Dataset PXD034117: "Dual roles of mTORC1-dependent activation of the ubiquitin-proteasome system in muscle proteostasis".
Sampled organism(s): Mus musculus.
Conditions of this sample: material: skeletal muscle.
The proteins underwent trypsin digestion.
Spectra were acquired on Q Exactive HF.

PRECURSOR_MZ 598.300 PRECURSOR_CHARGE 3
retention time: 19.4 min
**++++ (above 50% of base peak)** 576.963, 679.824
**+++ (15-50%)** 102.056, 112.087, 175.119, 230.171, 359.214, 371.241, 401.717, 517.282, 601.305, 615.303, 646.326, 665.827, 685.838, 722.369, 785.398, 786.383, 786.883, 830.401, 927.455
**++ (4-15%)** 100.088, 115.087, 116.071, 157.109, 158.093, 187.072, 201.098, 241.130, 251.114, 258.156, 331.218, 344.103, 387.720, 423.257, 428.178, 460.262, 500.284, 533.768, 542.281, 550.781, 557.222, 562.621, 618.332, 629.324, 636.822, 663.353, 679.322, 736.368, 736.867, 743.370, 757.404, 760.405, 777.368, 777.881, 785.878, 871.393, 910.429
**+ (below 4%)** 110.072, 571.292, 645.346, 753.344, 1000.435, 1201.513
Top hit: (tmt)-ETGERPSNEEIM(ox)R - 0.99
Formula: C69[13C]4H122N21[15N]O28S; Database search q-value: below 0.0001; Protein match: Mitochondrial proton/calcium exchanger protein (Letm1, Q9Z2I0); Protein's organism: Mus musculus; Precursor neutral mass: 1791.878 Da
Peak annotations:
- 175.119: y1
- 359.214: b1
- 460.262: b2
- 517.282: b3
- 646.326: b4
- 401.717: b5++
- 550.781: b8++
- 615.303: b9++
- 679.824: b10++
- 736.368: b11++
- 157.109: y1-H2O
- 158.093: y1-NH3
- 258.156: y2-CH4SO
- 371.241: y3-CH4SO
- 500.284: y4-CH4SO
- 629.324: y5-CH4SO
- 743.370: y6-CH4SO
- 830.401: y7-CH4SO
- 927.455: y8-CH4SO
- 785.398: b5-NH3
- 331.218: a1
- 618.332: a4
- 576.963: precursor-CH4SO+++
- 428.178: internal PSNE
- 557.222: internal PSNEE
- 102.056: Imm-E
- 112.087: Imm-R-NH3
- 230.171: intact tag
- 736.867: b11++ M+1